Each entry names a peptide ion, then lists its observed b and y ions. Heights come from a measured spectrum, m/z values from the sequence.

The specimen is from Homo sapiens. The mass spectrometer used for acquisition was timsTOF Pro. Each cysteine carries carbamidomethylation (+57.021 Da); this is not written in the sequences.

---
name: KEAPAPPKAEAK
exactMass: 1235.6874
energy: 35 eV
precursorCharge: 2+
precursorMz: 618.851
mz: [643.377, 691.377, 740.430, 811.467, 819.472, 908.520, 979.557, 1090.589]
y: [61, 47, 55, 58, 29, 58, 100, 39]
assignment: ["y6", "b7", "y7", "y8", "b8", "y9", "y10", "b11"]

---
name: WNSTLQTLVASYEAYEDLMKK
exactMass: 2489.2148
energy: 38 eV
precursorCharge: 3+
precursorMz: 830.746
mz: [301.130, 388.162, 406.248, 489.209, 499.255, 634.359, 688.824, 724.342, 763.402, 831.400, 880.942, 926.465, 944.484, 944.972, 997.502, 1001.514, 1043.552, 1052.038, 1095.554, 1126.545, 1152.575, 1172.562, 1447.677]
y: [74, 57, 44, 31, 96, 52, 80, 66, 65, 60, 51, 44, 41, 73, 100, 45, 63, 85, 93, 62, 63, 89, 55]
assignment: ["b2", "b3", "y3", "b4", "y8^2", "y5", "y11^2", "y12^2", "y6", "b7", "y15^2", "y7", "b8", "y16^2", "y8", "y17^2", "b9", "y18^2", "y19^2", "y9", "y20^2", "b20^2", "y12"]

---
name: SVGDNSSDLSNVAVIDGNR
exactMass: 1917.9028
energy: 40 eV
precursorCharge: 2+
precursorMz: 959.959
mz: [461.210, 574.294, 647.263, 673.363, 744.400, 762.290, 843.468, 875.374, 957.511, 962.406, 1044.543, 1076.449, 1157.627, 1175.517, 1345.623]
y: [55, 100, 35, 36, 26, 25, 30, 32, 56, 28, 44, 25, 35, 29, 69]
assignment: ["y4", "y5", "b7", "y6", "y7", "b8", "y8", "b9", "y9", "b10", "y10", "b11", "y11", "b12", "b14"]

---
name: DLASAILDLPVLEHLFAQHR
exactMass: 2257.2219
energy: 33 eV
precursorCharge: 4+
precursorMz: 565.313
mz: [440.236, 458.225, 511.274, 519.267, 571.309, 625.344, 658.342, 673.870, 771.426, 908.485, 1037.528, 1249.680]
y: [31, 68, 55, 78, 86, 100, 78, 80, 68, 52, 20, 43]
assignment: ["y3", "b5", "y4", "y8^2", "b6", "y10^2", "y5", "y11^2", "y6", "y7", "y8", "y10"]

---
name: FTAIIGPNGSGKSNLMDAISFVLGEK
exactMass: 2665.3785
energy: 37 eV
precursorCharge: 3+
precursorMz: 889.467
mz: [320.160, 333.177, 433.245, 446.261, 545.329, 546.329, 603.350, 661.855, 672.849, 692.398, 762.392, 779.430, 892.514, 926.977, 963.551, 1032.525, 1061.036, 1061.536, 1117.578, 1174.120, 1209.618, 1209.639, 1260.644]
y: [23, 44, 92, 46, 42, 52, 62, 75, 78, 19, 76, 69, 42, 50, 31, 46, 100, 91, 93, 89, 96, 37, 67]
assignment: ["b3", "y3", "b4", "y4", "y5", "b5", "b6", "y12^2", "b14^2", "y6", "y14^2", "y7", "y8", "y18^2", "y9", "y20^2", "y21^2", "b21^2", "y22^2", "y23^2", "y11", "y24^2", "b25^2"]

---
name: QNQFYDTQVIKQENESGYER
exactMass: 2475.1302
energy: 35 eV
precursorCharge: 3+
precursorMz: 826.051
mz: [371.167, 611.278, 620.284, 676.826, 681.299, 726.360, 790.389, 898.427, 979.958, 983.406, 1053.492, 1111.465, 1117.522, 1124.501, 1239.560]
y: [30, 97, 65, 50, 82, 79, 100, 89, 90, 80, 71, 57, 74, 70, 29]
assignment: ["b3", "y5", "y10^2", "y11^2", "b5", "y12^2", "y13^2", "y15^2", "y16^2", "y8", "y17^2", "y9", "y18^2", "b9", "y10"]

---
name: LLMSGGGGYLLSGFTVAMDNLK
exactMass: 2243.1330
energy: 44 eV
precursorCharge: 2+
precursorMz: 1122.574
mz: [227.175, 374.240, 502.269, 559.291, 616.312, 620.307, 691.344, 790.413, 836.397, 891.460, 949.481, 1062.565, 1095.550, 1149.597, 1182.582]
y: [79, 75, 47, 100, 48, 45, 55, 83, 59, 43, 34, 35, 51, 20, 30]
assignment: ["b2", "y3", "b5", "b6", "b7", "y5", "y6", "y7", "b9", "y8", "b10", "b11", "y10", "b12", "y11"]

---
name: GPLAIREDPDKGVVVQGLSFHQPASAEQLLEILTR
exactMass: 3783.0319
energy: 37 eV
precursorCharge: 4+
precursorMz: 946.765
mz: [475.259, 596.820, 625.330, 674.865, 720.906, 724.399, 773.933, 852.457, 853.465, 923.015, 985.604, 1114.647, 1169.132, 1192.632, 1296.711, 1546.859]
y: [57, 90, 49, 59, 41, 100, 56, 54, 42, 100, 52, 35, 58, 43, 52, 32]
assignment: ["b9^2", "b11^2", "b12^2", "b13^2", "y13^2", "b14^2", "b15^2", "b8", "y15^2", "b18^2", "y8", "y9", "y21^2", "b11", "y24^2", "b15"]

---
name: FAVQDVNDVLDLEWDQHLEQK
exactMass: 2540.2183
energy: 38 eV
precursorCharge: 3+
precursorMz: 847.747
mz: [219.113, 275.171, 318.181, 404.214, 449.225, 517.298, 542.265, 561.267, 654.357, 660.335, 663.328, 720.841, 774.378, 782.416, 826.918, 897.442, 941.453, 988.473, 990.987, 1012.971, 1048.500, 1083.522, 1112.529, 1162.064, 1212.564, 1325.648, 1440.675]
y: [42, 38, 23, 50, 5, 97, 84, 59, 30, 39, 58, 5, 37, 32, 46, 25, 28, 30, 100, 31, 38, 24, 28, 39, 14, 19, 47]
assignment: ["b2", "y2", "b3", "y3", "y7^2", "y4", "y8^2", "b5", "y5", "b6", "y10^2", "y11^2", "b7", "y6", "y13^2", "y7", "y15^2", "b9", "y16^2", "b17^2", "y17^2", "y8", "y18^2", "y19^2", "y9", "y10", "y11"]

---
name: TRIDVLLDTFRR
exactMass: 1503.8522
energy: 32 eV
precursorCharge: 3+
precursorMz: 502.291
mz: [258.156, 290.172, 404.227, 478.288, 486.267, 510.303, 585.336, 624.359, 665.878, 694.363, 698.420, 811.504, 926.531]
y: [49, 88, 76, 83, 100, 67, 32, 25, 8, 78, 85, 72, 39]
assignment: ["b2", "y4^2", "y6^2", "y3", "b4", "y8^2", "b5", "y10^2", "b11^2", "y5", "b6", "b7", "b8"]

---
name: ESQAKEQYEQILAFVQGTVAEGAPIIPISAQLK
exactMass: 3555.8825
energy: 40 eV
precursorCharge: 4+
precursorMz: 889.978
mz: [260.197, 345.140, 388.255, 401.190, 416.178, 435.276, 540.345, 544.273, 546.325, 547.243, 575.863, 611.273, 659.409, 667.815, 673.315, 724.357, 756.461, 759.875, 801.374, 833.410, 869.545, 882.944, 897.012, 946.973, 975.484, 982.630, 1026.008, 1079.682, 1150.719, 1204.092, 1207.741, 1221.538, 1334.622, 1336.783, 1407.821]
y: [39, 30, 34, 5, 19, 50, 54, 27, 29, 31, 50, 54, 38, 77, 32, 31, 100, 6, 19, 32, 32, 35, 36, 51, 27, 40, 40, 47, 23, 25, 19, 33, 23, 37, 22]
assignment: ["y2", "b3", "y3", "b7^2", "b4", "y8^2", "y10^2", "b5", "y5", "b9^2", "y11^2", "b10^2", "y6", "b11^2", "b6", "b12^2", "y7", "b13^2", "b7", "b14^2", "y8", "b15^2", "y18^2", "b16^2", "b17^2", "y9", "b18^2", "y10", "y11", "b22^2", "y12", "b10", "b11", "y13", "y14"]